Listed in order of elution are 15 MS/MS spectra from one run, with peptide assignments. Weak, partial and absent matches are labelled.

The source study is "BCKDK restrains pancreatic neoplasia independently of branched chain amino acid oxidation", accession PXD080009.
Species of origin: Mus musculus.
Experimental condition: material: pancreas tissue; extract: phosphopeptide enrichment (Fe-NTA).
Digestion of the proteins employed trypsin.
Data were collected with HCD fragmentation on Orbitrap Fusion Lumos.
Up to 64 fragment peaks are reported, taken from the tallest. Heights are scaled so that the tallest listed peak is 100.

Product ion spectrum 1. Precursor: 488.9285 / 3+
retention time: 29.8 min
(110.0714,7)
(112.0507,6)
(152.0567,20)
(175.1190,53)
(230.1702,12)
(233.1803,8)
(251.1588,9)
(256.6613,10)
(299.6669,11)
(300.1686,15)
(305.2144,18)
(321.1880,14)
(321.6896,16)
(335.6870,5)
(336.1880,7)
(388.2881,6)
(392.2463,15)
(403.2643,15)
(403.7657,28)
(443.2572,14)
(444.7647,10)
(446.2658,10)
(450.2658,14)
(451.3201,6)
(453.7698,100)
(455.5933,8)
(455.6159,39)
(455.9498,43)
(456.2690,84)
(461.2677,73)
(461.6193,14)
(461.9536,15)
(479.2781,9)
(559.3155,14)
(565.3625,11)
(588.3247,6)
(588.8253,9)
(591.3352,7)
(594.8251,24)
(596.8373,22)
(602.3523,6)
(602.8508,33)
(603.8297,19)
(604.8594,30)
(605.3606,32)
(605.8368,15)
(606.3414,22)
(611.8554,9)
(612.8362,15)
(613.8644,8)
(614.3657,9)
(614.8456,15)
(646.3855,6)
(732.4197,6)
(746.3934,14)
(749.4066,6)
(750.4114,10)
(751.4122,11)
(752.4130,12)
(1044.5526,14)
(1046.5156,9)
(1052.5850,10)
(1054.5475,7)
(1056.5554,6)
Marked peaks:
- y1, 175.1190
- y5++, 453.7698
- b1, 392.2463
- b5++, 588.3247
- y5-H2O++, 444.7647
- b2-H3PO4, 461.2677
- b6-H3PO4++, 596.8373
- prec-H3PO4+++, 456.2690
- PSK[TMTpro]D internal, 732.4197
- tag ion, 305.2144
Top candidate: [TMTpro]-SS[Phospho]PSK[TMTpro]DR
Match confidence: likely
Runners-up: [TMTpro]-SSPS[Phospho]K[TMTpro]DR, long shot

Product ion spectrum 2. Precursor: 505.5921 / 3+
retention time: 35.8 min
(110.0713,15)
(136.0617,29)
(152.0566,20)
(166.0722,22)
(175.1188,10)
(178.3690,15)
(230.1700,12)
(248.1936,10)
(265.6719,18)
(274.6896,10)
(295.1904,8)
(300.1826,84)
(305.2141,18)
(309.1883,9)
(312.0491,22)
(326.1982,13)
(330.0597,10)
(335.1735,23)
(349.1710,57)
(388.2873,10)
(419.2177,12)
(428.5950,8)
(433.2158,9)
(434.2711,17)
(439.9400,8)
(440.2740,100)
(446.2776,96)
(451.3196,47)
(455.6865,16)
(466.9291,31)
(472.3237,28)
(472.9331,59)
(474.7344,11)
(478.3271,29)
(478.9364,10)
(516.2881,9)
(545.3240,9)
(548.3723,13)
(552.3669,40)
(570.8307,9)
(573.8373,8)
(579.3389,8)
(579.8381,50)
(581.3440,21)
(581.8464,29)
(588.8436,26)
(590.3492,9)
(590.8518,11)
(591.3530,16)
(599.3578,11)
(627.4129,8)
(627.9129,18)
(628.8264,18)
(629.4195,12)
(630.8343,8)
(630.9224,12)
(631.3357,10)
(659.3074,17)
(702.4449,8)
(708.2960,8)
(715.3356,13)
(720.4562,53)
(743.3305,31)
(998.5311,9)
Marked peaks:
- y1, 451.3196
- y2, 552.3669
- y4, 720.4562
- y4-H2O, 702.4449
- b2-H3PO4++, 265.6719
- b3-H3PO4++, 349.1710
- b5-H3PO4++, 433.2158
- prec-H3PO4+++, 472.9331
- tag ion, 305.2141
Top candidate: [TMTpro]-S[Phospho]RS[Phospho]PATK[TMTpro]
Match confidence: very likely
Runners-up: n/a

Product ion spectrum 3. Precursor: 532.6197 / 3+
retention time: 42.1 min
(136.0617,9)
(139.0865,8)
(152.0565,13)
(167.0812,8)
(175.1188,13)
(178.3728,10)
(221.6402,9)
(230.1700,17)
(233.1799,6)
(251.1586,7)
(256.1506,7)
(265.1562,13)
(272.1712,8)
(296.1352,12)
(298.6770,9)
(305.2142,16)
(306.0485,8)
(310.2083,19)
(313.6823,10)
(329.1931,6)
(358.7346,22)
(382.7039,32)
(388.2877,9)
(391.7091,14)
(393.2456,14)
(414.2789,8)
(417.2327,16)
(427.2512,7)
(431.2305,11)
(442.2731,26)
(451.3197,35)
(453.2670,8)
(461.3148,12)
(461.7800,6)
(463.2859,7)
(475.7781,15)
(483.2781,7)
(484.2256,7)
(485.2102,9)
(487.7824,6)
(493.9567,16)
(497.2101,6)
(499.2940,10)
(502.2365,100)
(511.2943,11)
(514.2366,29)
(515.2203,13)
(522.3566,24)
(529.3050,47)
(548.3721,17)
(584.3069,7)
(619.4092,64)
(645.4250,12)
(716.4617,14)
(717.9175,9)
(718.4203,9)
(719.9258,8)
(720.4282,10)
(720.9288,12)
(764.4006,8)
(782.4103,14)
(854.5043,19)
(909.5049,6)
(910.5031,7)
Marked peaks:
- y1, 451.3197
- y2, 522.3566
- y3, 619.4092
- y3++, 310.2083
- y4, 716.4617
- y4++, 358.7346
- b1, 442.2731
- b1++, 221.6402
- b2, 529.3050
- b2++, 265.1562
- b3++, 313.6823
- y5-H3PO4++, 393.2456
- b2-H2O, 511.2943
- b2-H2O++, 256.1506
- b5-H3PO4, 782.4103
- b5-H3PO4++, 391.7091
- a1, 414.2789
- tag ion, 305.2142
Top candidate: [TMTpro]-HSPSS[Phospho]PPAK[TMTpro]
Match confidence: very likely
Runners-up: [TMTpro]-HSPS[Phospho]SPPAK[TMTpro], long shot

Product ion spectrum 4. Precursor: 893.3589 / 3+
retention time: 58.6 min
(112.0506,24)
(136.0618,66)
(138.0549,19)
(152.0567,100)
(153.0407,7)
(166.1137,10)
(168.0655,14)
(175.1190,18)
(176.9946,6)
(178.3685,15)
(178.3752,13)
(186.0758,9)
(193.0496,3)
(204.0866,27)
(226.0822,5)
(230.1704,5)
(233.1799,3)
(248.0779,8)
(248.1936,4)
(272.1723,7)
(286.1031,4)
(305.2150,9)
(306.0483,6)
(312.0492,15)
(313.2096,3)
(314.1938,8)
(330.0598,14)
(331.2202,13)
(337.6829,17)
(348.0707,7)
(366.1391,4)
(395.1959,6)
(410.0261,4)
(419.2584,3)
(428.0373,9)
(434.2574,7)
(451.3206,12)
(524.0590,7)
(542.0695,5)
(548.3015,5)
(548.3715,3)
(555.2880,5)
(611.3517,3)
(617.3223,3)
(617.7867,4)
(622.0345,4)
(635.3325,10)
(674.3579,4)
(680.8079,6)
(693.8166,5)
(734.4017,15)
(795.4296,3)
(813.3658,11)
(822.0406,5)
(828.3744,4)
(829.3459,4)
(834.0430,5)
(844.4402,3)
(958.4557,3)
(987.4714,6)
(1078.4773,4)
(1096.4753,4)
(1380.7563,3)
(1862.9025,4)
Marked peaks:
- y1, 175.1190
- y2, 331.2202
- y2++, 166.1137
- y5, 674.3579
- y5++, 337.6829
- y6++, 395.1959
- y11++, 617.7867
- b1, 434.2574
- b2, 548.3015
- b3, 635.3325
- b4, 734.4017
- y2-H2O, 313.2096
- y2-NH3, 314.1938
- b3-H2O, 617.3223
- b7-H3PO4, 1078.4773
- tag ion, 305.2150
Top candidate: [TMTpro]-ENSVC[Carbamidomethyl]S[Phospho]DTS[Phospho]ESSAADVEDRR
Match confidence: toss-up
Runners-up: [TMTpro]-ENSVC[Carbamidomethyl]SDT[Phospho]S[Phospho]ESSAADVEDRR, long shot; [TMTpro]-ENSVC[Carbamidomethyl]S[Phospho]DT[Phospho]SESSAADVEDRR, long shot

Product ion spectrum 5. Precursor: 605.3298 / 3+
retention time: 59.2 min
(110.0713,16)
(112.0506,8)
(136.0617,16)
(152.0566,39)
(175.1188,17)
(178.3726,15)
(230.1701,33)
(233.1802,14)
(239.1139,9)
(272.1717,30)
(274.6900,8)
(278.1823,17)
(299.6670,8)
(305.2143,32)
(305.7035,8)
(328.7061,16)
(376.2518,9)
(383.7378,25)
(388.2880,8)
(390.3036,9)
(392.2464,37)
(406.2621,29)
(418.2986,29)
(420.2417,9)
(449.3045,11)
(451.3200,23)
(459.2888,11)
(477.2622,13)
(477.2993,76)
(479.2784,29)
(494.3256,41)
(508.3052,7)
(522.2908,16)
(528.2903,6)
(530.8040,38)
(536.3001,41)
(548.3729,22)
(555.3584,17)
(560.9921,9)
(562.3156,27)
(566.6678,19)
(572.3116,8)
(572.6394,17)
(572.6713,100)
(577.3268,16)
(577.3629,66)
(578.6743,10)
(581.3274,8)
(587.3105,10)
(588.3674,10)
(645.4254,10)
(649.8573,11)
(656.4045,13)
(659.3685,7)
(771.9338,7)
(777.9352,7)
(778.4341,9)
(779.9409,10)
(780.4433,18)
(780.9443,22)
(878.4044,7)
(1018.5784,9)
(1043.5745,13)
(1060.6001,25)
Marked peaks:
- y1, 175.1188
- y2, 272.1717
- y6++, 383.7378
- b1, 418.2986
- b2, 555.3584
- b2++, 278.1823
- b3, 656.4045
- b3++, 328.7061
- y10-H3PO4, 1060.6001
- y10-H3PO4++, 530.8040
- y11-H3PO4++, 581.3274
- y12-H3PO4++, 649.8573
- a1, 390.3036
- prec-H3PO4+++, 572.6713
- imm. H, 110.0713
- tag ion, 305.2143
Top candidate: [TMTpro]-IHTPGAS[Phospho]PQLRPR
Match confidence: near certain
Runners-up: n/a

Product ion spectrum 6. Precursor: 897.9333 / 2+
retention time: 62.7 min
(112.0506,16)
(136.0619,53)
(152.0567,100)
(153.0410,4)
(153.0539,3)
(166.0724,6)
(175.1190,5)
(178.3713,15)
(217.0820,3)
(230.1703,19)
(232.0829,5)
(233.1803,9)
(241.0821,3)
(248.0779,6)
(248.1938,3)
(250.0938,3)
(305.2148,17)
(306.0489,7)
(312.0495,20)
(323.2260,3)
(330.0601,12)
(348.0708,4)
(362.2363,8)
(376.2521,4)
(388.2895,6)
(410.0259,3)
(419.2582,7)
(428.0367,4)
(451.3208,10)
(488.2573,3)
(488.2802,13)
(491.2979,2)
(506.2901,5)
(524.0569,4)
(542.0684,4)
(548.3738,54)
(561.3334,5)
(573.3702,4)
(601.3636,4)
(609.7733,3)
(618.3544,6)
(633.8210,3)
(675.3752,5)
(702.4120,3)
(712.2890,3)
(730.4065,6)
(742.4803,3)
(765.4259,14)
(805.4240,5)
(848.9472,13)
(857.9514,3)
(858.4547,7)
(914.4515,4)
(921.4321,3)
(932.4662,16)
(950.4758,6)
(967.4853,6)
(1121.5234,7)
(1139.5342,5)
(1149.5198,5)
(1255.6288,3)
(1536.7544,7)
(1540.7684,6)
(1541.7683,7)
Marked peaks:
- y1, 451.3208
- y2, 548.3738
- y4, 765.4259
- y6, 967.4853
- b1, 362.2363
- b2, 419.2582
- b3-H3PO4, 488.2802
- b4-H3PO4, 601.3636
- b5-H3PO4, 730.4065
- b7-H3PO4, 932.4662
- b9-H3PO4, 1149.5198
- prec-H3PO4++, 848.9472
- tag ion, 305.2148
Top candidate: [TMTpro]-GGS[Phospho]LESDGC[Carbamidomethyl]PK[TMTpro]
Match confidence: very likely
Runners-up: n/a

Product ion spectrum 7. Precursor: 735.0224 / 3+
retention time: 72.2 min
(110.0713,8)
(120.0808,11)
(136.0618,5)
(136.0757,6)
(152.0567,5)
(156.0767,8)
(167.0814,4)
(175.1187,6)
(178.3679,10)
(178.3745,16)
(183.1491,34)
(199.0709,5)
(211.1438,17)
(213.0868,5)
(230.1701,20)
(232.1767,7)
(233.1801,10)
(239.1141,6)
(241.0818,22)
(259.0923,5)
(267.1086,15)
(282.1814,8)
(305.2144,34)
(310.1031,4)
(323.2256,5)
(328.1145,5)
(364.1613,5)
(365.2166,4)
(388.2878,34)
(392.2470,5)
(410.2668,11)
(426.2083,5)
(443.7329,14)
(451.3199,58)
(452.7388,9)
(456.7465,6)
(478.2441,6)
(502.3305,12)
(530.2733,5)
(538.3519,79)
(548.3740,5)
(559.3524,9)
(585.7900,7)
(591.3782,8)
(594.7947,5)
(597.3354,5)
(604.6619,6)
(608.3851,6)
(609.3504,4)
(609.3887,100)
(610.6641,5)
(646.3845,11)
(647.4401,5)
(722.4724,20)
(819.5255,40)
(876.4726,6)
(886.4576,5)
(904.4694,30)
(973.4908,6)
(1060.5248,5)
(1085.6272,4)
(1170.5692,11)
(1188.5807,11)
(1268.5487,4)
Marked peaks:
- y1, 451.3199
- y2, 538.3519
- y3, 609.3887
- y4, 722.4724
- y5, 819.5255
- y5++, 410.2668
- b2, 259.0923
- y3-H2O, 591.3782
- b2-H2O, 241.0818
- b3-H3PO4, 328.1145
- b6-H3PO4, 904.4694
- b6-H3PO4++, 452.7388
- PL-CO internal, 183.1491
- PL internal, 211.1438
- PLA internal, 282.1814
- tag ion, 305.2144
Top candidate: [Acetyl]-SES[Phospho]GSK[TMTpro]SS[Phospho]QPLASK[TMTpro]
Match confidence: long shot
Runners-up: [Acetyl]-SES[Phospho]GSK[TMTpro]S[Phospho]SQPLASK[TMTpro], long shot; [Acetyl]-SESGS[Phospho]K[TMTpro]SS[Phospho]QPLASK[TMTpro], long shot; [Acetyl]-SESGS[Phospho]K[TMTpro]S[Phospho]SQPLASK[TMTpro], long shot

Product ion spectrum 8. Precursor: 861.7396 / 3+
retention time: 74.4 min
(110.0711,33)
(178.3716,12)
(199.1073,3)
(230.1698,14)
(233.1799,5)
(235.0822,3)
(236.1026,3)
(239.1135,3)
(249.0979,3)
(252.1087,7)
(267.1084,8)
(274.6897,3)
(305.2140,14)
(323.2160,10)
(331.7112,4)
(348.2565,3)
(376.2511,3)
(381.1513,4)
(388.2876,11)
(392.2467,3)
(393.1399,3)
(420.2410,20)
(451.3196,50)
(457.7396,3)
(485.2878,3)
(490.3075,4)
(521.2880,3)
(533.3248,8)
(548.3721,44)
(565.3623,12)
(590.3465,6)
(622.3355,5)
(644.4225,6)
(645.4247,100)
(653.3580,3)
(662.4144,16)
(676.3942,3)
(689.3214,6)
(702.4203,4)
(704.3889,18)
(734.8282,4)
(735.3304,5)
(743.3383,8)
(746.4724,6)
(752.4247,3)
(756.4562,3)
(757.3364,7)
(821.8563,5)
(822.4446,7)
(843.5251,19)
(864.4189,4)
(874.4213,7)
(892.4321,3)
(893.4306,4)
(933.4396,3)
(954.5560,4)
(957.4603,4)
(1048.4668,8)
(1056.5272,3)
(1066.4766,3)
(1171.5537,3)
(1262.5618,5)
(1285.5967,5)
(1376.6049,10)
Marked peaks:
- y1, 451.3196
- y2, 548.3721
- y2++, 274.6897
- y3, 645.4247
- y3++, 323.2160
- y4, 746.4724
- y5, 843.5251
- b1, 420.2410
- b2, 533.3248
- b3, 590.3465
- b4, 704.3889
- b5, 864.4189
- y6-H2O, 954.5560
- b6-H3PO4, 933.4396
- b7-H3PO4, 1048.4668
- b9-H3PO4, 1262.5618
- b10-H3PO4, 1376.6049
- b11-H3PO4++, 757.3364
- b12-H3PO4++, 821.8563
- a1, 392.2467
- a4, 676.3942
- PT internal, 199.1073
- HE-CO internal, 239.1135
- HE-H2O internal, 249.0979
- NH internal, 252.1087
- HE internal, 267.1084
- NHE internal, 381.1513
- imm. H, 110.0711
- tag ion, 305.2140
Top candidate: [TMTpro]-DLGNC[Carbamidomethyl]S[Phospho]DVDNHEPTPPK[TMTpro]
Match confidence: near certain
Runners-up: n/a

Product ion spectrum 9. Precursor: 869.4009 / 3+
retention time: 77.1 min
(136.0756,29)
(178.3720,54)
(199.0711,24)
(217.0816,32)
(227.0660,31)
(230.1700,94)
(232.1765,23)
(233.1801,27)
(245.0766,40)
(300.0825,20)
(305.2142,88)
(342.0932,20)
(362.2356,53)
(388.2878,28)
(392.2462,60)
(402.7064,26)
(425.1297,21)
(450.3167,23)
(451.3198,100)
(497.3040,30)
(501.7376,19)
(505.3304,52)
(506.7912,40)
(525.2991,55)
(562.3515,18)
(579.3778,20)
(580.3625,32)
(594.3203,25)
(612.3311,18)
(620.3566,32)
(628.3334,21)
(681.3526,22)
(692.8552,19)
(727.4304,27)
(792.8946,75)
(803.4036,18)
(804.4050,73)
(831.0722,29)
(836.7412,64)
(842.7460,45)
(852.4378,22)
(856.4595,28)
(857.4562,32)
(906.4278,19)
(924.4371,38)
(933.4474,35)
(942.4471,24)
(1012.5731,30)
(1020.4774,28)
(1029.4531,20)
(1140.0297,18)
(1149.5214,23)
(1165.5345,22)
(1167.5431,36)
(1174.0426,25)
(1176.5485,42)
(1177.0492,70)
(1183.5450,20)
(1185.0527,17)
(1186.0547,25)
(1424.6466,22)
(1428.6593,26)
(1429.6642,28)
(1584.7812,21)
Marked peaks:
- y1, 451.3198
- y2, 580.3625
- y3, 727.4304
- y5, 1012.5731
- y5++, 506.7912
- y7++, 628.3334
- y8++, 692.8552
- y10, 1584.7812
- y10++, 792.8946
- b1, 362.2356
- b2, 525.2991
- b3, 612.3311
- y2-H2O, 562.3515
- b3-H2O, 594.3203
- b4-H3PO4, 681.3526
- b6-H3PO4, 924.4371
- b15-H3PO4++, 1029.4531
- a2, 497.3040
- prec-H3PO4+++, 836.7412
- imm. Y, 136.0756
- tag ion, 305.2142
Top candidate: [TMTpro]-GYSS[Phospho]QDAEEQDREFEK[TMTpro]
Match confidence: very likely
Runners-up: n/a

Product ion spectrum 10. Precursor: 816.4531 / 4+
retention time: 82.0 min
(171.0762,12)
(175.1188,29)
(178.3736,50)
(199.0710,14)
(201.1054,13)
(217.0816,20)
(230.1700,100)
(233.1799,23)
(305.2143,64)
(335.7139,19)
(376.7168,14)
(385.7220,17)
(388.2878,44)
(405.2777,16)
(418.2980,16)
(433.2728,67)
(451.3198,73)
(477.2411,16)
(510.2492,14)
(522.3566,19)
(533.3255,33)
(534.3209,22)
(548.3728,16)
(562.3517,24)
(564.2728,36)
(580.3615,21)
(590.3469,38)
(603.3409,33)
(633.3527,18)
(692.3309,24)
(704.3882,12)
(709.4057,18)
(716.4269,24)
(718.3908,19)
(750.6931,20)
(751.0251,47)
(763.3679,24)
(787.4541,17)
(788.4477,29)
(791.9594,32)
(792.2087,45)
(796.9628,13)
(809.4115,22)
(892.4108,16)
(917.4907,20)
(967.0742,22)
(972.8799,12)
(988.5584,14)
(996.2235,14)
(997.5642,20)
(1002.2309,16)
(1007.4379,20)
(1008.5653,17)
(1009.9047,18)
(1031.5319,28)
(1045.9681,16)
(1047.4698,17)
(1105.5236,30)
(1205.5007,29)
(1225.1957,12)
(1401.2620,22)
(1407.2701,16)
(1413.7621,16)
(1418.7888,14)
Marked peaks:
- y1, 451.3198
- y2, 580.3615
- y3, 709.4057
- y8++, 967.0742
- y13++, 1225.1957
- b1, 433.2728
- b2, 534.3209
- y2-H2O, 562.3517
- b3-H3PO4, 603.3409
- b4-H3PO4, 716.4269
- a1, 405.2777
- prec-H3PO4++++, 791.9594
- tag ion, 305.2143
- prec-H3PO4++++ isotope, 792.2087
Top candidate: [TMTpro]-QTS[Phospho]LTSSQLTEEK[TMTpro]K[TMTpro]EEK[TMTpro]
Match confidence: very likely
Runners-up: [TMTpro]-QTSLTS[Phospho]SQLTEEK[TMTpro]K[TMTpro]EEK[TMTpro], long shot

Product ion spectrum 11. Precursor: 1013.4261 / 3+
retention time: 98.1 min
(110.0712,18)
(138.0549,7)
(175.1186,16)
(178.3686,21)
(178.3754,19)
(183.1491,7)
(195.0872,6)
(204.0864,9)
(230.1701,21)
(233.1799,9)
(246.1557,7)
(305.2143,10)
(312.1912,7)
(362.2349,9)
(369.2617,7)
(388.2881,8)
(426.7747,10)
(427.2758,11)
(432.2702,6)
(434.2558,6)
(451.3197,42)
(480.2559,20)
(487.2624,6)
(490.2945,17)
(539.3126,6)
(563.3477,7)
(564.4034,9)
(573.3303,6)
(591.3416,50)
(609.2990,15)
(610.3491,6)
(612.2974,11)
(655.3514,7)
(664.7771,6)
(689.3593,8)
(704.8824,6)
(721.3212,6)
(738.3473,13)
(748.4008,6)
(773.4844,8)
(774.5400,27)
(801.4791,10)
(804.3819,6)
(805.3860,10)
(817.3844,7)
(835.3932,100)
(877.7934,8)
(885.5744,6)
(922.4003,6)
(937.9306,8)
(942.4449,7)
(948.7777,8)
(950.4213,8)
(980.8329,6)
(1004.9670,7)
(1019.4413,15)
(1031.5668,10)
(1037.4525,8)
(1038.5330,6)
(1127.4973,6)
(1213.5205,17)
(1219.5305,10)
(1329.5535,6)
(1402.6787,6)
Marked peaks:
- y1, 175.1186
- y2, 246.1557
- y4, 480.2559
- y5, 609.2990
- y6, 738.3473
- y7, 835.3932
- y8, 950.4213
- b1, 362.2349
- b2, 490.2945
- b3, 591.3416
- b5, 801.4791
- b7, 1031.5668
- y6-NH3, 721.3212
- y7-H2O, 817.3844
- y9-H3PO4, 1019.4413
- y11-H3PO4, 1213.5205
- y12-H3PO4++, 664.7771
- b3-H2O, 573.3303
- a3, 563.3477
- a5, 773.4844
- GH internal, 195.0872
- TPL internal, 312.1912
- imm. H, 110.0712
- tag ion, 305.2143
Top candidate: [TMTpro]-GQTPLTEGS[Phospho]EDLDGHS[Phospho]DPEESFAR
Match confidence: very likely
Runners-up: [TMTpro]-GQTPLT[Phospho]EGSEDLDGHS[Phospho]DPEESFAR, long shot

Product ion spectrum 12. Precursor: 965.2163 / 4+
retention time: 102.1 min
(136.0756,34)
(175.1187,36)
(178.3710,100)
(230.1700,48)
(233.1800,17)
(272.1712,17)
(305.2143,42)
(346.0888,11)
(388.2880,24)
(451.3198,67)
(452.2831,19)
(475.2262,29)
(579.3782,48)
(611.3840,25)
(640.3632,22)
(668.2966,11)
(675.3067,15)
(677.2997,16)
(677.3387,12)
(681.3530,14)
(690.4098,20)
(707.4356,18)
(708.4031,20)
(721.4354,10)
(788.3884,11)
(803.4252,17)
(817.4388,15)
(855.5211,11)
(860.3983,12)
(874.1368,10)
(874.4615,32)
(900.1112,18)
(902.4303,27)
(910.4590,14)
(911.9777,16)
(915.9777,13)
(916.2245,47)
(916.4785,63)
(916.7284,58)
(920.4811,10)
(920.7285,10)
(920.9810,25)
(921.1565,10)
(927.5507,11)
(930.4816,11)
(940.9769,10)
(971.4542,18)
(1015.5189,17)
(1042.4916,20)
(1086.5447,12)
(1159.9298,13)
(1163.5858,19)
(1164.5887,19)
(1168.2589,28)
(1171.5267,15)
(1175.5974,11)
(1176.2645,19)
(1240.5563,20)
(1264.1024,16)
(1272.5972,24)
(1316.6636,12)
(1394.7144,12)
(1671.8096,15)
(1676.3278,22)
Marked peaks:
- y1, 175.1187
- y4, 475.2262
- y6, 675.3067
- y7, 788.3884
- y9, 902.4303
- b1, 452.2831
- b3, 640.3632
- b4, 803.4252
- b5, 874.4615
- b7, 1086.5447
- b9++, 817.4388
- b16+++, 930.4816
- y10-H3PO4, 971.4542
- y11-H3PO4, 1042.4916
- y12-H3PO4, 1171.5267
- imm. Y, 136.0756
- tag ion, 305.2143
Top candidate: [TMTpro]-FSTYAPDK[TMTpro]DENK[TMTpro]LS[Phospho]EAS[Phospho]GGLAENGER
Match confidence: near certain
Runners-up: n/a

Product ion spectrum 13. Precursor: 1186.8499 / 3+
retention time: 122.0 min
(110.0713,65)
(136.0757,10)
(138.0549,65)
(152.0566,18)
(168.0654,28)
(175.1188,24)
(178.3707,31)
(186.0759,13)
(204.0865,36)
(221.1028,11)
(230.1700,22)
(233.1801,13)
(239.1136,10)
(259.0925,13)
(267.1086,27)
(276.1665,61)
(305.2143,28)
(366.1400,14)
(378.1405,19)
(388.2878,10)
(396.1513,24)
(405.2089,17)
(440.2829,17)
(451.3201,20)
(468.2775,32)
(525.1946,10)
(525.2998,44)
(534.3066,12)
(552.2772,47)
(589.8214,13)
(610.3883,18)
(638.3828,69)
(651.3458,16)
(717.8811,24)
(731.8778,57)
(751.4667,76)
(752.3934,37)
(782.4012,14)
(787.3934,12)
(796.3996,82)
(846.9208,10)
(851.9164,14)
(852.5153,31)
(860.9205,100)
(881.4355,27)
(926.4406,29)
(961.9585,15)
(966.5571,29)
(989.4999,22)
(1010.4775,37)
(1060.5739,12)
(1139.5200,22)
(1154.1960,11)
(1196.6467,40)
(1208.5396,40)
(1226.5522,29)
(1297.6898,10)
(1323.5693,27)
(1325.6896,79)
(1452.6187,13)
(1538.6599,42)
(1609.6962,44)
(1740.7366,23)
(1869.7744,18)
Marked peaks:
- y1, 175.1188
- y2, 276.1665
- y3, 405.2089
- y4, 552.2772
- y5, 651.3458
- y6, 752.3934
- y7, 881.4355
- y8, 1010.4775
- y9, 1139.5200
- b1, 468.2775
- b2, 525.2998
- b3, 638.3828
- b4, 751.4667
- b5, 852.5153
- b6, 966.5571
- b8, 1196.6467
- b9, 1325.6896
- b10++, 731.8778
- b11++, 796.3996
- b12++, 860.9205
- b13++, 926.4406
- b14++, 961.9585
- y10-H3PO4, 1208.5396
- y11-H3PO4, 1323.5693
- y13-H3PO4, 1538.6599
- y14-H3PO4, 1609.6962
- y15-H3PO4, 1740.7366
- y16-H3PO4, 1869.7744
- b11-H2O++, 787.3934
- b12-H2O++, 851.9164
- a1, 440.2829
- a3, 610.3883
- a9, 1297.6898
- prec-H3PO4+++, 1154.1960
- EH-CO internal, 239.1136
- EE internal, 259.0925
- EH internal, 267.1086
- EEH-H2O internal, 378.1405
- EEH internal, 396.1513
- EEHE internal, 525.1946
- imm. H, 110.0713
- imm. Y, 136.0757
- tag ion, 305.2143
Top candidate: [TMTpro]-YGLLTNTEEHEEMASQDS[Phospho]EEETVFETR
Match confidence: very likely
Runners-up: [TMTpro]-YGLLTNTEEHEEMAS[Phospho]QDSEEETVFETR, long shot

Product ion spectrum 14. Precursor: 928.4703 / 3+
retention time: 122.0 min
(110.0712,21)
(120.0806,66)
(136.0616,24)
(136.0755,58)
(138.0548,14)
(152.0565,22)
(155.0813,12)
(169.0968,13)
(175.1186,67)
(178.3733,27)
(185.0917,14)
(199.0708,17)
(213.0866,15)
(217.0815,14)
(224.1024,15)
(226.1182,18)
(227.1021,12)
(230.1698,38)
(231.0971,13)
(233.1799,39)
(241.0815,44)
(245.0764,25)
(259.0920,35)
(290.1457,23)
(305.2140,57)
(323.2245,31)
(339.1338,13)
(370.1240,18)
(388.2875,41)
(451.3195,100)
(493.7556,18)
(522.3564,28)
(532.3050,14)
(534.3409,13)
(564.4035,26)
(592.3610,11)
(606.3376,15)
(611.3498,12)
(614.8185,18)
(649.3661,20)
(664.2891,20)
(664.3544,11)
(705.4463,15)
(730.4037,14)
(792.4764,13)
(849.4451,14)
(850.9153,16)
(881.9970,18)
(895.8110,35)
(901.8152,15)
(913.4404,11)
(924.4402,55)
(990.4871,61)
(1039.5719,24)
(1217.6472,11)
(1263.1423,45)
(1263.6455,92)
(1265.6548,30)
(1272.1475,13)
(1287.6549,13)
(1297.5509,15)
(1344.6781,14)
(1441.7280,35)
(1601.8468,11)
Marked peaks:
- y1, 175.1186
- y2, 290.1457
- y6, 664.2891
- y8, 924.4402
- y11, 1297.5509
- b4-H3PO4, 730.4037
- prec-H3PO4+++, 895.8110
- imm. F, 120.0806
- tag ion, 305.2140
Top candidate: [Acetyl]-GS[Phospho]K[TMTpro]ELLK[TMTpro]EEDFLGSTEDR
Match confidence: very likely
Runners-up: n/a

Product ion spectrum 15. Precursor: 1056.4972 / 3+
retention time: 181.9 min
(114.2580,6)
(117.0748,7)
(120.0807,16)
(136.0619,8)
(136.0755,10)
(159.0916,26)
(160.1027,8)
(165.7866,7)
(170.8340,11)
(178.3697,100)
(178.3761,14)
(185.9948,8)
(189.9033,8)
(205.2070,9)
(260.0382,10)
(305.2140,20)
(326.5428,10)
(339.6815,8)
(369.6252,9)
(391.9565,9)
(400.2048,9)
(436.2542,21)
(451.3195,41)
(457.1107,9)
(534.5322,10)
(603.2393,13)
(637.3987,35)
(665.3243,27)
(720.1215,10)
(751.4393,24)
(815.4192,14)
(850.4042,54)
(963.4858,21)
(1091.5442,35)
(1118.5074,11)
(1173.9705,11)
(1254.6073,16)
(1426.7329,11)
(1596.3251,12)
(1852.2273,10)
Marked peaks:
- y1, 451.3195
- y2, 637.3987
- y3, 751.4393
- b1, 436.2542
- b4, 665.3243
- b6, 850.4042
- b7, 963.4858
- b8, 1091.5442
- b9, 1254.6073
- y11-H3PO4++, 815.4192
- imm. F, 120.0807
- imm. Y, 136.0755
- imm. W, 159.0916
- tag ion, 305.2140
Top candidate: [TMTpro]-MGGDGQLQYWPFS[Phospho]SSDLYNWK[TMTpro]
Match confidence: long shot
Runners-up: [TMTpro]-MGGDGQLQYWPFSSS[Phospho]DLYNWK[TMTpro], long shot; [TMTpro]-MGGDGQLQYWPFSS[Phospho]SDLYNWK[TMTpro], long shot; [TMTpro]-MGGDGQLQYWPFSSSDLY[Phospho]NWK[TMTpro], long shot